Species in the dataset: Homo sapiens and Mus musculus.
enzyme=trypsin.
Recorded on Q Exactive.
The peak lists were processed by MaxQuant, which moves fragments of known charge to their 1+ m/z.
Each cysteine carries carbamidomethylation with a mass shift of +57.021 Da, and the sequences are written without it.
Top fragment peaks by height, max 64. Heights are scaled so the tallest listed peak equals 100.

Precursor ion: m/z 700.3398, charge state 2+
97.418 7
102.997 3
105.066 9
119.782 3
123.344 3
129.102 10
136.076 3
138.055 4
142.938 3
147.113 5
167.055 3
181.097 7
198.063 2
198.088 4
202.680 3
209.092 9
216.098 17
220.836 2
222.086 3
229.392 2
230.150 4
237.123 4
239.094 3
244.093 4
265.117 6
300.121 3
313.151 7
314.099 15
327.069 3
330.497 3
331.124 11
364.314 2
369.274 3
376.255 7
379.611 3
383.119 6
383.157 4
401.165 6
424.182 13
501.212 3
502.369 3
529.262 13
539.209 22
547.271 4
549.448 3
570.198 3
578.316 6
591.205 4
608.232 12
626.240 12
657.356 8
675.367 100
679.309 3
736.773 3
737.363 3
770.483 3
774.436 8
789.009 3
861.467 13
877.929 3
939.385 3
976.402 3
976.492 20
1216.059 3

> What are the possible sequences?
[Gln->pyro-Glu]-QPSQDSVPSDTKK
Est. probability: 0.99

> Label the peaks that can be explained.
| m/z | ion |
|---|---|
| 675.367 | y_6 |
| 539.209 | b_5 |
| 976.492 | y_9 |
| 216.098 | internal SQ |
| 529.262 | internal PSDTK |
| 861.467 | y_8 |
| 424.182 | b_4 |
| 608.232 | b_6-H2O |
| 626.240 | b_6 |
| 331.124 | internal SQD |
| 129.102 | y_1-H2O |
| 209.092 | b_2 |
| 657.356 | y_6-H2O |
| 774.436 | y_7 |
| 181.097 | a_2 |
| 376.255 | y_3 |
| 313.151 | internal PSQ |
| 401.165 | internal PSDT |
| 578.316 | y_5 |
| 147.113 | y_1 |
| 230.150 | internal TK |
| 198.088 | internal SQ-H2O |
| 244.093 | internal QD |
| 300.121 | internal PSD |

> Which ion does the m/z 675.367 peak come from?
For m/z 675.367, the assignment is y_6: the last 6 residues (PSDTKK), charge 1+.

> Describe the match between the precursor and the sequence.
The m/z calculates to 700.3386, so the error is +1.7 ppm.

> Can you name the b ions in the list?
b2, b4, b5 and b6.

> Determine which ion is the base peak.
m/z: 675.367 | Ion: y_6 | Description: the last 6 residues (PSDTKK), charge 1+